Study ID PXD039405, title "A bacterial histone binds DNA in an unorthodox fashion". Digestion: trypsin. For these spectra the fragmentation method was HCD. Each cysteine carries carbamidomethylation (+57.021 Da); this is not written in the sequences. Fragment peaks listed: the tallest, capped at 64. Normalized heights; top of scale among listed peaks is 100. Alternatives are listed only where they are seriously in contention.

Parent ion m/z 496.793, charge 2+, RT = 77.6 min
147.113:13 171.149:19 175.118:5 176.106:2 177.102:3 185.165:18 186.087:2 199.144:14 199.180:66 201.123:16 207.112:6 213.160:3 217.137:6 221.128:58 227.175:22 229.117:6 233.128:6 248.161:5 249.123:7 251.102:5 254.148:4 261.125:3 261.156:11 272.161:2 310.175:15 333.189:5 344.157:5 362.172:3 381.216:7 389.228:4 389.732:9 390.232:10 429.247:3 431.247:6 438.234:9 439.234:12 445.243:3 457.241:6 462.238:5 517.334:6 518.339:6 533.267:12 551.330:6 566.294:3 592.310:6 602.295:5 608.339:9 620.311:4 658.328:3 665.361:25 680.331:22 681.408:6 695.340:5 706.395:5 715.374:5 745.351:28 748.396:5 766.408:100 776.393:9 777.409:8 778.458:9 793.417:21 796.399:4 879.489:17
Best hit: ILTGLGGAYK
Estimated probability: 99%
Modifications: none
Calculated monoisotopic mass: 991.5702 Da
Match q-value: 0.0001
Protein match: Thiol-disulfide oxidoreductase (B9G79_08095, A0A1Z3N7V4)
Species: Bdellovibrio bacteriovorus
Order not fixed by the main ion series: L5-G6
Peak assignments:
147.113 13 y1
171.149 19 ?
175.118 5 ?
176.106 2 ?
177.102 3 ?
185.165 18 ?
186.087 2 int. GGA
199.144 14 ?
199.180 66 a2
201.123 16 ?
207.112 6 ?
213.160 3 ?
217.137 6 ?
221.128 58 ?
227.175 22 b2
229.117 6 ?
233.128 6 ?
248.161 5 ?
249.123 7 ?
251.102 5 ?
254.148 4 int. LTG-H2O
261.125 3 ?
261.156 11 ?
272.161 2 int. LTG
310.175 15 y2
333.189 5 ?
344.157 5 ?
362.172 3 ?
381.216 7 y3
389.228 4 ?
389.732 9 ?
390.232 10 ?
429.247 3 ?
431.247 6 y9-H2O++
438.234 9 y4
439.234 12 ?
445.243 3 ?
457.241 6 ?
462.238 5 ?
517.334 6 ?
518.339 6 ?
533.267 12 ?
551.330 6 ?
566.294 3 ?
592.310 6 ?
602.295 5 ?
608.339 9 y6
620.311 4 ?
658.328 3 ?
665.361 25 y7
680.331 22 ?
681.408 6 ?
695.340 5 ?
706.395 5 ?
715.374 5 ?
745.351 28 ?
748.396 5 y8-H2O
766.408 100 y8
776.393 9 ?
777.409 8 ?
778.458 9 ?
793.417 21 ?
796.399 4 ?
879.489 17 y9